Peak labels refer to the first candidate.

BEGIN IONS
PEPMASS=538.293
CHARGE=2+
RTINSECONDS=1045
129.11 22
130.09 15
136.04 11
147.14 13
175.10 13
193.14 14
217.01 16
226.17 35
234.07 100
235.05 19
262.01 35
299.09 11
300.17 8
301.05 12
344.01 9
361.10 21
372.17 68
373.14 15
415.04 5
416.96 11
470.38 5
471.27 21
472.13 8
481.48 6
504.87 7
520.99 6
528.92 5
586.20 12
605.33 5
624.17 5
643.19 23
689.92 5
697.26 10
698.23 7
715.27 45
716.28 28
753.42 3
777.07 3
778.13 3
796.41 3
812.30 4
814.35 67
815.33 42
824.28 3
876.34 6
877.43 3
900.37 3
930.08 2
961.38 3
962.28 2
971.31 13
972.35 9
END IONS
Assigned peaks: y1 (147.14) | a2 (234.07) | b2 (262.01) | b3-NH3 (344.01) | b3 (361.10) | y3 (372.17) | y3 M+1 (373.14) | y4 (471.27) | y5 (586.20) | y6-H2O (697.26) | y6 (715.27) | y7-H2O (796.41) | y7 (814.35) | y7 M+1 (815.33) | y8 (961.38) | y8 M+1 (962.28)
Rank 1: NFVEDVPKK, very strong
Bonds covered: 7 of 8

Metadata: The sample comes from Xenopus laevis. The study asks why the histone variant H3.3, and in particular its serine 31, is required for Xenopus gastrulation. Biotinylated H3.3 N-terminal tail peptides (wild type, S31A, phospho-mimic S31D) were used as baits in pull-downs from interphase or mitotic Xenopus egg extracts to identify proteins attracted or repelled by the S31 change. The sample: material: egg extract; extract: biotinylated H3.3 N-terminal tail peptide pull-down, streptavidin beads. The peptides come from proteins digested with trypsin. The peptide ions were fragmented by HCD; the mass spectrometer was Orbitrap Fusion. Fragment masses are of low resolution, good to about 0.5 m/z.